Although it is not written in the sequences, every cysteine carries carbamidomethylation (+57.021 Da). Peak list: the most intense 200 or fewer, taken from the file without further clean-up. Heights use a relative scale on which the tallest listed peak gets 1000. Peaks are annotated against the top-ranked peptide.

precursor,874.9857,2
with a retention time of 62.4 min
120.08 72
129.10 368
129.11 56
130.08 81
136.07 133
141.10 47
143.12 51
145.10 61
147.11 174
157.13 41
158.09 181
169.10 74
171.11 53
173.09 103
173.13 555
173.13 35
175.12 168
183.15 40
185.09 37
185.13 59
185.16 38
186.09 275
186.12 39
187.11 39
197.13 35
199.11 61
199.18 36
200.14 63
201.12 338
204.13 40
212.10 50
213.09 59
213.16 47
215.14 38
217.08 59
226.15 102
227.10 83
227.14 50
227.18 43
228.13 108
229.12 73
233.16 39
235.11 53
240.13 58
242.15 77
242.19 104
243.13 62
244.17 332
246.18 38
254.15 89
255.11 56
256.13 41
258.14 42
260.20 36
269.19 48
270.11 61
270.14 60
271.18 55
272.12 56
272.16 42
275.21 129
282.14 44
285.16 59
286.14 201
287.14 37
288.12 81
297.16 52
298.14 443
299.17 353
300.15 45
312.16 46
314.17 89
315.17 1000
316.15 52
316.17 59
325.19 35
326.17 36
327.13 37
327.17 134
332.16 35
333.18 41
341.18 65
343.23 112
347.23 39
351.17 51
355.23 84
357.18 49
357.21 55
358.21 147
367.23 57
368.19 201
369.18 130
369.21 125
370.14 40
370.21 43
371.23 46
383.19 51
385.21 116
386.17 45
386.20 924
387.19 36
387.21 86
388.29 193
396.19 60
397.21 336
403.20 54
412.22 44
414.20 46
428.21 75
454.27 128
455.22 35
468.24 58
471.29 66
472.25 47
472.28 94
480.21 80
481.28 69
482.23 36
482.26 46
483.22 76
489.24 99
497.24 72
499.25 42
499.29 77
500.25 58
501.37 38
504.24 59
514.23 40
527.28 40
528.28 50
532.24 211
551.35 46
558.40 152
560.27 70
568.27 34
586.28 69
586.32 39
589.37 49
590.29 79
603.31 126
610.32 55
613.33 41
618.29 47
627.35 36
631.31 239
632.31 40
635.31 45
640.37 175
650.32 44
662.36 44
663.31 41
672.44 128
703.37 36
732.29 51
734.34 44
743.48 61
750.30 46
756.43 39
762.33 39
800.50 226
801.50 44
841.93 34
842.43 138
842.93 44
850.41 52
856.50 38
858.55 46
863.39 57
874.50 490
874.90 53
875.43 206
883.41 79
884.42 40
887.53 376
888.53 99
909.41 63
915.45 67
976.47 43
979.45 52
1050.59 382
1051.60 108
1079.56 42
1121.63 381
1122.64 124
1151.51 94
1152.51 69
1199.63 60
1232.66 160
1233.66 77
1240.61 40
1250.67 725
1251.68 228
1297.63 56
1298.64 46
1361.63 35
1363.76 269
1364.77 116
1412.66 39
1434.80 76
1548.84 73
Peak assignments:
  147.11 y1+
  275.21 y2+
  388.29 y3+
  501.37 y4+
  558.40 y5+
  672.44 y6+
  743.48 y7+
  800.50 y8+
  887.53 y9+
  1050.59 y10+
  1121.63 y11+
  1250.67 y12+
  1363.76 y13+
  1434.80 y14+
  1548.84 y15+
  201.12 b2+
  315.17 b3+
  386.20 b4+
  499.29 b5+
  129.10 y1-H2O+
  130.08 y1-NH3+
  1232.66 y12-H2O+
  297.16 b3-H2O+
  298.14 b3-NH3+
  368.19 b4-H2O+
  369.18 b4-NH3+
  481.28 b5-H2O+
  482.26 b5-NH3+
  610.32 b6-H2O+
  173.13 a2+
  358.21 a4+
  471.29 a5+
  143.12 internal GI-CO
  157.13 internal AI-CO
  158.09 internal NA-CO
  171.11 internal GI
  185.13 internal AI
  186.09 internal NA
  199.18 internal IL-CO
  200.14 internal IN-CO
  215.14 internal IE-CO
  227.18 internal IL
  228.13 internal IN
  235.11 internal AY
  242.19 internal LK
  243.13 internal IE
  285.16 internal NGI
  299.17 internal INA
  314.17 internal AIE
  385.21 internal AIEA
  428.21 internal NAIE
  136.07 Y immonium
  316.17 b3+ M+1
  387.21 b4+ M+1
  801.50 y8+ M+1
  888.53 y9+ M+1
  1051.60 y10+ M+1
  1122.64 y11+ M+1
  1233.66 y12-H2O+ M+1
  1251.68 y12+ M+1
  1364.77 y13+ M+1
Top candidate: SINAIEAYSGANGILKK
Confidence: high, 99%
Mods: none; Formula: C77H129N21O25; Theoretical neutral mass: 1747.9468 Da; Matched intensity: 53%; Neutral mass: 1747.957 Da; Order not shown by the fragments: S1-I2

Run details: Derived from Homo sapiens. For these spectra the fragmentation method was HCD.